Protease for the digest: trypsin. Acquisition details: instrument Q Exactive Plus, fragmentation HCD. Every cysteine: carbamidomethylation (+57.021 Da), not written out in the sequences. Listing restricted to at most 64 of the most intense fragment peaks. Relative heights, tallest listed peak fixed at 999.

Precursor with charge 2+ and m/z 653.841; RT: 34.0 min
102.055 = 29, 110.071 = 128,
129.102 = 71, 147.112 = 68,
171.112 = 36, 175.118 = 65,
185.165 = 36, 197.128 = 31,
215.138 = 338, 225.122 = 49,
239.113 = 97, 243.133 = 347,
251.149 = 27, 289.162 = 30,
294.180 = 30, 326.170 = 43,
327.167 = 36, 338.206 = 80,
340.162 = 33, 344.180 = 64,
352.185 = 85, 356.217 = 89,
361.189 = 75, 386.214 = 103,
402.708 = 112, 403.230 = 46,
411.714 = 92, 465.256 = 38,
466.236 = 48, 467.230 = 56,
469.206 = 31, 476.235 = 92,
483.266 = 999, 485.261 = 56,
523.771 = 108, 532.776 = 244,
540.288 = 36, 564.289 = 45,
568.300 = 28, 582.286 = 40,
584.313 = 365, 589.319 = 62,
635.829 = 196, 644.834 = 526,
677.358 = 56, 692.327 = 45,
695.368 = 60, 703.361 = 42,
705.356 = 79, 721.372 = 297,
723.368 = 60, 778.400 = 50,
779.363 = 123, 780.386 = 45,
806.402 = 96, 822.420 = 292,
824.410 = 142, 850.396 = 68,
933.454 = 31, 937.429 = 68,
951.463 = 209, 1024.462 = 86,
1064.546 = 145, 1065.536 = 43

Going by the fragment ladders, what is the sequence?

The precursor, m/z 653.841 with charge state 2+, has neutral mass 1305.667 Da.

y ions, from the C-terminus, starting at water plus a proton (19.018):
y1 175.118: +156.100 = R
y? 289.162: +114.044 = possibly N, or G + G
y? 386.214: +97.052 = P
y? 483.266: +97.052 = P
y? 584.313: +101.047 = T
y? 721.372: +137.059 = H
y? 822.420: +101.048 = T
y? 951.463: +129.043 = E
y? 1064.546: +113.083 = L/I
Gap between the last y ion and the whole peptide (MH+): 242.13 = a gap that may be E + L/I, or K + N (this step gives no order)

Take a proton (1.007) as the start and read the b series from the N-terminus:
b2 243.133: +242.126 = a gap that may be E + L/I, or K + N (this step gives no order)
b3 356.217: +113.084 = L/I
b4 485.261: +129.044 = E
b6 723.368: +238.107 = a gap that may be H + T (this step gives no order)
b7 824.410: +101.042 = T

These steps get as far as [242.126 Da]LETHTPP[114.044 Da]R, leaving the gaps open. Mass does not tell L from I, so L stands for either.

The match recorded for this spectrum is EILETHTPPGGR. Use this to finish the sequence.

Gap 242.126 -> EI (242.127)
Gap 114.044 -> GG (114.043)
Total: 1305.668 Da calculated, 1305.667 Da from the precursor.

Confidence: 99%
Interpreted peaks:
y5: 483.266
parent-18^2: 644.834
y6: 584.313
b2: 243.133
a2: 215.138
y7: 721.372
y8: 822.420
y10^2: 532.776
y9: 951.463
y10: 1064.546
b7: 824.410
imm H: 110.071
y8-18^2: 402.708
y10-18^2: 523.771
y4: 386.214
int. TH: 239.113
b7-18: 806.402
y9^2: 476.235
y8^2: 411.714
b3: 356.217
y7-18^2: 352.185
b3-18: 338.206
b6-18: 705.356
y7^2: 361.189
y1: 175.118
int. LET: 344.180
y11^2: 589.319
a6: 695.368
b6: 723.368
y9-18^2: 467.230
b4: 485.261
b2-18: 225.122
y5-17: 466.236
int. LET-18: 326.170
y7-18: 703.361
int. THT: 340.162
y9-18: 933.454
int. ETHT: 469.206
y3: 289.162
a1: 102.055
b5-18: 568.300